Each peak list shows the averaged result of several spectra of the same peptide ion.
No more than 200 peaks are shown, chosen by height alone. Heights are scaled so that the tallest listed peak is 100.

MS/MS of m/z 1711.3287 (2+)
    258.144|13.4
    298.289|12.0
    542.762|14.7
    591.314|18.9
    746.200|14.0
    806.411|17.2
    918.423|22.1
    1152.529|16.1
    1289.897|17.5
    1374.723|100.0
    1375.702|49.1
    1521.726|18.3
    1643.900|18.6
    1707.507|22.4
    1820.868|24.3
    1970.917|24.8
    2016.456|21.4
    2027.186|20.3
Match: AFLDEVDQLSQQNISMDLPETLQSQAMLEK (toss-up)
Peaks accounted for:
258.144,y2-H2O
591.314,y5
806.411,y7
918.423,b8
1374.723,y12
1820.868,y16

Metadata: The biological material was derived from Escherichia coli. Fragmentation technique: HCD.